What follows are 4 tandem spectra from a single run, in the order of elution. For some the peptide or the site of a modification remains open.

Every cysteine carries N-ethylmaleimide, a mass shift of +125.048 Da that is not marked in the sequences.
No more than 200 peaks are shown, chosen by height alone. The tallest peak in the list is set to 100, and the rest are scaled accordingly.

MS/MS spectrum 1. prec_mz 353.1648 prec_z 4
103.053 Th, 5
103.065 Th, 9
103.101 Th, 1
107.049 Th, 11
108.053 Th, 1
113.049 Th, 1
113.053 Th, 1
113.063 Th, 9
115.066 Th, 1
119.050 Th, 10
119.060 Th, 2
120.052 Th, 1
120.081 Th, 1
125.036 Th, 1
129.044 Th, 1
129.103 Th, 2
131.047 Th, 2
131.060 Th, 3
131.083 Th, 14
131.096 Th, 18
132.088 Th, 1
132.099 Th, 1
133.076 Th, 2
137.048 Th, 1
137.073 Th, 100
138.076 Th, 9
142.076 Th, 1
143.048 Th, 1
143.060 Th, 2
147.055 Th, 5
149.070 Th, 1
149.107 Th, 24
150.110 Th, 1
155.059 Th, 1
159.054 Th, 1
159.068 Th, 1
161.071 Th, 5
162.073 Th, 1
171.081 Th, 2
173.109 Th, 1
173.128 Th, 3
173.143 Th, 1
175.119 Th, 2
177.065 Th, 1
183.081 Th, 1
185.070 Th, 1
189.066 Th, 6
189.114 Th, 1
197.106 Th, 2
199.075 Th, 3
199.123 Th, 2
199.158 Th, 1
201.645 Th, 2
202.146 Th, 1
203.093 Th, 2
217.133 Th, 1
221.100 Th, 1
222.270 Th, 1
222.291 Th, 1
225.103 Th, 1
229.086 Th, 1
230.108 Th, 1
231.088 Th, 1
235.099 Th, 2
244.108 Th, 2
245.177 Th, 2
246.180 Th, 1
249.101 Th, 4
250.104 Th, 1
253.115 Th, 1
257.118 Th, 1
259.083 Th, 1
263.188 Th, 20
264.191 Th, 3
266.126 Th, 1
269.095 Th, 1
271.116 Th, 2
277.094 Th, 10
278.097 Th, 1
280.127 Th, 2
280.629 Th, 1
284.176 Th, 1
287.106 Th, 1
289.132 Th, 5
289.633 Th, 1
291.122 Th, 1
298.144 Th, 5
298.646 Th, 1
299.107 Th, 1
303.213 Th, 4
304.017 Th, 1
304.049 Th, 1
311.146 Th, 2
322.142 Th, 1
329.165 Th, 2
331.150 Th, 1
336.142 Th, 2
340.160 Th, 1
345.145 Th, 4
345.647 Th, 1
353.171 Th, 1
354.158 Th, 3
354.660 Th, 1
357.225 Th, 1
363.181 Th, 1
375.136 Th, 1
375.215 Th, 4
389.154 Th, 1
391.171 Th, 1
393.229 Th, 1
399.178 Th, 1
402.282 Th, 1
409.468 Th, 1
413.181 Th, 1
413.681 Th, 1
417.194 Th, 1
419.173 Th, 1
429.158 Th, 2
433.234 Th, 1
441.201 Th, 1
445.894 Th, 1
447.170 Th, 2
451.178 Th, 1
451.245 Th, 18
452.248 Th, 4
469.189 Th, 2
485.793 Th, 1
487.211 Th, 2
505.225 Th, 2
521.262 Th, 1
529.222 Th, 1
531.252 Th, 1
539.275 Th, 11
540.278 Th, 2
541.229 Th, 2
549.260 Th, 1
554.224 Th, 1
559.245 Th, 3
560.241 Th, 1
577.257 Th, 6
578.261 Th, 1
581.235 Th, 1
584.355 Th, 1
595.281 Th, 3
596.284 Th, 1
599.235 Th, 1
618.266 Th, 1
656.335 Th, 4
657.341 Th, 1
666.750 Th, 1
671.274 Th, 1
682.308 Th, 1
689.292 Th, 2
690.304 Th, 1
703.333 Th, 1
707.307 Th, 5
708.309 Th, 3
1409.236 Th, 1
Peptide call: no reliable match

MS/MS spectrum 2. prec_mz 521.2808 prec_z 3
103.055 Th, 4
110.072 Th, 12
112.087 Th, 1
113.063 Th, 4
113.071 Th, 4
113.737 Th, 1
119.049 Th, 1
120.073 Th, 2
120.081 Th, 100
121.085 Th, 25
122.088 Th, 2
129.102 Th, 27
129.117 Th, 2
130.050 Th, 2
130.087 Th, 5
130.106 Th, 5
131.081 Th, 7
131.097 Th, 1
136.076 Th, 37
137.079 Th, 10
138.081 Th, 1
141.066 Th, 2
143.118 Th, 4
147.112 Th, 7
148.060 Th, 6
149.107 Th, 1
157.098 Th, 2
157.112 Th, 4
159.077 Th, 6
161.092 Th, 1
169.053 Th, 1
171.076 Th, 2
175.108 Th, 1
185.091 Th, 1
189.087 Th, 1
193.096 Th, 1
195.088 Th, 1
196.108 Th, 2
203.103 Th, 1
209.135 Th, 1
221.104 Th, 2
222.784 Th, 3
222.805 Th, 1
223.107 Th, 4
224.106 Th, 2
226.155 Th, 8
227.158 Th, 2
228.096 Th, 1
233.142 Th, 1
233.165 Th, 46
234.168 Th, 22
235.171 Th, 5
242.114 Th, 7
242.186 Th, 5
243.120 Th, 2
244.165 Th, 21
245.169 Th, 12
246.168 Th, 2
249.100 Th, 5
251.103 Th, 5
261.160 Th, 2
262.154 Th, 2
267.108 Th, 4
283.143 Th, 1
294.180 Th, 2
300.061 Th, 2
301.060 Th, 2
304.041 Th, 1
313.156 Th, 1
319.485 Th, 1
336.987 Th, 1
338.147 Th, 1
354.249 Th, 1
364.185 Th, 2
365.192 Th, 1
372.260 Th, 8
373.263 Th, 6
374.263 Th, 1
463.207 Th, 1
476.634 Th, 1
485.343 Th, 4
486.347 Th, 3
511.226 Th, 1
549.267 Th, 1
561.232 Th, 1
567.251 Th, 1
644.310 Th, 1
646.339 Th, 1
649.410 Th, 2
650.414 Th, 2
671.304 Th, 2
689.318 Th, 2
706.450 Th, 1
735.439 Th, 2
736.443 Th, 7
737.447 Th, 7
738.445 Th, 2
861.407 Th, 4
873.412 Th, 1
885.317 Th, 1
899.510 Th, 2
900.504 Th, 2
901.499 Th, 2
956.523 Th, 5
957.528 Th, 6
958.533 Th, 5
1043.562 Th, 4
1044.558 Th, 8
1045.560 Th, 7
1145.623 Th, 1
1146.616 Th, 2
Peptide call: FIGTTSGYSYIKPK [0.85]
PTMs: none | Molecular formula: C74H112N16O21 | Error: +1.1 ppm | Cleavages seen: 6 of 13 | Protein match: Thiosulfate sulfurtransferase YnjE (ynjE, P78067) | Location: 319-332
Ion assignments: 120.081 immonium F; 121.085 immonium F isotope; 122.088 immonium F 2nd isotope; 129.102 y1-H2O; 130.087 y1-NH3; 131.081 internal-GT-CO; 136.076 immonium Y; 137.079 immonium Y isotope; 138.081 immonium Y 2nd isotope; 141.066 internal-GT-H2O; 147.112 y1; 159.077 internal-GT; 161.092 internal-TS-CO; 171.076 internal-TS-H2O; 175.108 internal-TT-CO; 185.091 internal-TT-H2O; 189.087 internal-TS; 203.103 internal-TT; 223.107 internal-YS-CO; 226.155 y2-H2O; 227.158 y2-H2O isotope; 233.165 a2; 242.186 internal-IK; 244.165 y2; 251.103 internal-YS; 261.160 b2; 354.249 y3-H2O; 364.185 internal-SYI; 365.192 internal-SYI isotope; 372.260 y3; 485.343 y4; 735.439 y6

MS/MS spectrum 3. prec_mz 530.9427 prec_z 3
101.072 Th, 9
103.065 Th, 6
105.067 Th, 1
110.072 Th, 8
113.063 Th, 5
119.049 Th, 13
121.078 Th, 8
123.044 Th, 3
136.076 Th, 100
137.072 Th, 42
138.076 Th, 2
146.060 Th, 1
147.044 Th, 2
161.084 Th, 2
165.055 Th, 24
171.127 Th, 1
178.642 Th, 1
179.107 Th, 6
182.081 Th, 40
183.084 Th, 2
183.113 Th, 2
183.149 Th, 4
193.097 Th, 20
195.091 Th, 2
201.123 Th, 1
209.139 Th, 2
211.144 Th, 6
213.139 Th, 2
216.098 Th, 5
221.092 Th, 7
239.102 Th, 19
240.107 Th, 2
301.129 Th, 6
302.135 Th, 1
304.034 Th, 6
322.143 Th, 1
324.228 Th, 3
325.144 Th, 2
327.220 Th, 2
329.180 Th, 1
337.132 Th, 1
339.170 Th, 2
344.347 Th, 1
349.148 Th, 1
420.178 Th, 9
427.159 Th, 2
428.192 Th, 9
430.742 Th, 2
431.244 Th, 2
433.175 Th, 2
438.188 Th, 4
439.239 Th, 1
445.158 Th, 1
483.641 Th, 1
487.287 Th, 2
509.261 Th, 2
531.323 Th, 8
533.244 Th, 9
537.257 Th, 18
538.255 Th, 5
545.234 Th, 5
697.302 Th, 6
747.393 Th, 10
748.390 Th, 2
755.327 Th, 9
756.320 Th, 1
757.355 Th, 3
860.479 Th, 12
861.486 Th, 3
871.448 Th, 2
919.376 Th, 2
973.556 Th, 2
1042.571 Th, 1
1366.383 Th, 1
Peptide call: unassigned

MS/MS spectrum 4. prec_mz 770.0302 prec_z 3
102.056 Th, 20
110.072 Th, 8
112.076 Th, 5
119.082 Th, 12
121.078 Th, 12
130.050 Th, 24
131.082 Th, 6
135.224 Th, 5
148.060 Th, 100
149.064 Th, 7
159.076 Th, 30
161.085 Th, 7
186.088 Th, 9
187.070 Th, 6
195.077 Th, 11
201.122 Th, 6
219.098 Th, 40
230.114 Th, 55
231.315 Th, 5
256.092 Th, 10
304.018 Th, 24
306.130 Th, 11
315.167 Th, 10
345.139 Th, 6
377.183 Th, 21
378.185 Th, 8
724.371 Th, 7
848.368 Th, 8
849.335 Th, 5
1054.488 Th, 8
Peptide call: TQFMGPEGVANVSLSNIAGESAE [0.90]
PTMs: none | Molecular formula: C97H154N26O37S | Error: -0.1 ppm | Cleavages seen: 6 of 22
Ion assignments: 102.056 immonium E; 130.050 y1-H2O; 131.082 internal-SA-CO; 148.060 y1; 149.064 y1 isotope; 159.076 internal-SA; 186.088 internal-AN; 187.070 internal-EG; 201.122 internal-SL; 219.098 y2; 230.114 b2; 306.130 y3; 315.167 internal-LSN; 345.139 internal-AGES; 377.183 b3; 378.185 b3 isotope; 848.368 b8

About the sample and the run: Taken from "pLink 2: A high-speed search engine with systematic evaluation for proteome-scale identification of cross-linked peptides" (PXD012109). Species: Escherichia coli. Benchmarking study for the cross-linked peptide search engine pLink 2 using 15N metabolically labeled datasets. This run belongs to the E. coli disulfide (SS) dataset: periplasmic proteins from unlabeled and 15N-labeled E. coli cells mixed 1:1, used to evaluate identification precision of native disulfide cross-links. Conditions of this sample: material: periplasmic proteins; medium: M9 medium; mixed: unlabeled and 15N-labeled cells; fraction: 7. Cleavage enzyme: trypsin. Precursors were fragmented using HCD; instrument: Q Exactive.